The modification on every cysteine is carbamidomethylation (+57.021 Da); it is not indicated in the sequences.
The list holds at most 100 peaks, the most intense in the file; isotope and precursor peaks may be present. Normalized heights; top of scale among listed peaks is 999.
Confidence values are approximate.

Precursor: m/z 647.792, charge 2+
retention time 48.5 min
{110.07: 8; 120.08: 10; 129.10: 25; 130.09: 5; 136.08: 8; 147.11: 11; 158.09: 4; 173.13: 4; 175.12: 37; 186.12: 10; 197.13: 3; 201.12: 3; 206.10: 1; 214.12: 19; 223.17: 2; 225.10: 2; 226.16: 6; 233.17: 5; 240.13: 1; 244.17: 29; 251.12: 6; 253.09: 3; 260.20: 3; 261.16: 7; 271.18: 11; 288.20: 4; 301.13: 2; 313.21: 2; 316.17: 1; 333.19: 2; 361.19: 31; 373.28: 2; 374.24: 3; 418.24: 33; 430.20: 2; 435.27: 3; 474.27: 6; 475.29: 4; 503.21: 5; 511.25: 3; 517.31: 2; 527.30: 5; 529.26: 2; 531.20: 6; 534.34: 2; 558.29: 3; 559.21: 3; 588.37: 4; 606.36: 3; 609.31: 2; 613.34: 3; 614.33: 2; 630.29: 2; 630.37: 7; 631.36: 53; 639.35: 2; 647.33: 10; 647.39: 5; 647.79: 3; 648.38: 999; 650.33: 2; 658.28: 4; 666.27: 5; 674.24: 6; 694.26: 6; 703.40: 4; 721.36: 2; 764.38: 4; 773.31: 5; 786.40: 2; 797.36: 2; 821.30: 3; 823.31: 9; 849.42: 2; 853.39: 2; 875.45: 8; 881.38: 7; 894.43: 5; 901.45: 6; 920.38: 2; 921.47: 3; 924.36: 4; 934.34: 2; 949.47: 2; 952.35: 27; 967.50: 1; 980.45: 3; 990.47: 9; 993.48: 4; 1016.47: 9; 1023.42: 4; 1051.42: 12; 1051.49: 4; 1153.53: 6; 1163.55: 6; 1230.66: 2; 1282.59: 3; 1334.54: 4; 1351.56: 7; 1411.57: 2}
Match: MFDHYEEVPK
Confidence in the match: 99%
Matched intensity: 13%
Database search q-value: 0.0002
Peptide ends: one end was not made by the enzyme
What each peak is: immonium H 110.07, immonium F 120.08, y1-H2O 129.10, y1-NH3 130.09, immonium Y 136.08, y1 147.11, y2-H2O 226.16, y2 244.17, a2 251.12, a4 503.21, b4 531.20, HYEE internal 559.21, parent^2 647.79, a5 666.27, b5 694.26, y6 764.38, b6 823.31, y7 901.45, a7 924.36, b7-H2O 934.34, b7 952.35, y8 1016.47, a8 1023.42, b8 1051.42, y9 1163.55

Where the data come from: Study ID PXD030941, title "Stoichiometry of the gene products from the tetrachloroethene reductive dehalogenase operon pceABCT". Sonication lysis, ultracentrifugation into soluble and membrane fractions, RapiGest, reduction/alkylation, Trypsin/LysC digestion, C18 stage tip; nanoLC C18 150 min gradient on Orbitrap Exploris 480, DDA top10 HCD. Protein digestion was performed with trypsin. Data were collected on Orbitrap Exploris 480.